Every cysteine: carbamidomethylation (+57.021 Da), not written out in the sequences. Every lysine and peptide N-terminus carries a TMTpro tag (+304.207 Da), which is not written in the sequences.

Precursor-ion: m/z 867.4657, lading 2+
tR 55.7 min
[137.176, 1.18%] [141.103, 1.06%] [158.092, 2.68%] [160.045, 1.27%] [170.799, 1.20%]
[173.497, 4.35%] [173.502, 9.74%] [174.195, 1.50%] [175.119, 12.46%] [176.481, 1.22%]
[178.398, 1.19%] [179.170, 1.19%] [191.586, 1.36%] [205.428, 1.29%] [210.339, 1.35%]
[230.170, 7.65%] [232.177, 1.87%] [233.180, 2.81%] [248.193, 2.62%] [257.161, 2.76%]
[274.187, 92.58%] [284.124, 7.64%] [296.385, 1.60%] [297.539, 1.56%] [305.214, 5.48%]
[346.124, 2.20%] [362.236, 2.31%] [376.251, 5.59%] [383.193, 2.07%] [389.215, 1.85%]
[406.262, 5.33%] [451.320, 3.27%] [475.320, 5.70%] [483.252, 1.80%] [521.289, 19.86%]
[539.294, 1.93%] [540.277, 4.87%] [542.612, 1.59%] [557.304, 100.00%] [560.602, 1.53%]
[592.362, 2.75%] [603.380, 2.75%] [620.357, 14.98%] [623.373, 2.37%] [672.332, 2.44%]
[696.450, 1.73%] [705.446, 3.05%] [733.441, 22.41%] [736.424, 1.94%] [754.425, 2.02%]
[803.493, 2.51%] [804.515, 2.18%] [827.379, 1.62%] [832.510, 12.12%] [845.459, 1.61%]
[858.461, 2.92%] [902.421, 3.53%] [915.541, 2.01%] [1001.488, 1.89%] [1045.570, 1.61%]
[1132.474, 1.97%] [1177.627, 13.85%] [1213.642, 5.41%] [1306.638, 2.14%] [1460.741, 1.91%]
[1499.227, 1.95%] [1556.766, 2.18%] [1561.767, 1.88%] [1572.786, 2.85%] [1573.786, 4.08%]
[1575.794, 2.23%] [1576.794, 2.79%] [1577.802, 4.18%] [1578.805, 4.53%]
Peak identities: y1 (175.119), y2 (274.187), y3 (389.215), y5 (557.304), y6 (672.332), y8 (902.421), y9 (1001.488), y11 (1213.642), b1 (406.262), b2 (521.289), b3 (620.357), b4 (733.441), b5 (832.510), b8 (1177.627), b11 (1460.741), y1-NH3 (158.092), y2-NH3 (257.161), y5-H2O (539.294), y5-NH3 (540.277), b6-H2O (915.541), a3 (592.362), a4 (705.446), a5 (804.515), precursor-H2O++ (858.461), internal DPA (284.124), internal TED (346.124), internal PADV (383.193), tag ion (305.214)
Shortlist:
* TDVLVTEDPADVR | very strong
Mods: only the fixed ones | Calculated mass: 1732.9168 Da | Error: +0.0 ppm | Intensity explained: 75% | Bonds covered: 10 of 12 | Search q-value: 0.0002 | Order not fixed by the main ion series: T6-E7, P9-A10

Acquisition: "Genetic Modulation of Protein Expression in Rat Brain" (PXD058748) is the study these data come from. Organism of origin: Rattus norvegicus. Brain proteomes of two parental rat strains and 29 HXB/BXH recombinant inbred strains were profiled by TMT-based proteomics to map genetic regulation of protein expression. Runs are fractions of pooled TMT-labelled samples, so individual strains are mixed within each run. Recorded for this sample: material: whole brain. Proteins were subjected to digestion with trypsin. Mass spectrometer Orbitrap Fusion, fragmentation HCD.